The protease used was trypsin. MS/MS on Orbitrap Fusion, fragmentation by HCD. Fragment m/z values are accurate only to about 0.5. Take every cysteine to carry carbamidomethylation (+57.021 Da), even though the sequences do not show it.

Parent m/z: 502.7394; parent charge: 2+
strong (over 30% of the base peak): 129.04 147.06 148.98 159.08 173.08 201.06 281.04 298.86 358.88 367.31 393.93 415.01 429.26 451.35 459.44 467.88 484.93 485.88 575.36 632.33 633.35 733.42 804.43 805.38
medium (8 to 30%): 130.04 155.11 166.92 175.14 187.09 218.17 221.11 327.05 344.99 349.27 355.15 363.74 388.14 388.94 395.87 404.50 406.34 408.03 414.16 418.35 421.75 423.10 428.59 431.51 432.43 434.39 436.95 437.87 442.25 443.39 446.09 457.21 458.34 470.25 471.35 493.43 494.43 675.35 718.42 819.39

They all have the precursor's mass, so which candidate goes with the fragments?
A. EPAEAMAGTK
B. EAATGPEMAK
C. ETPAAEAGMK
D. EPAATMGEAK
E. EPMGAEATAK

B = EAATGPEMAK.

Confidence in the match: confident, 99%
Peak annotations: 173.08: a2, 632.33: y6, 804.43: y8, 201.06: b2, 733.42: y7, 805.38: y8 iso1, 367.31: y7^2, 129.04: y1-18, 147.06: y1, 633.35: y6 iso1, 575.36: y5, 349.27: y3, 218.17: y2, 355.15: b4-18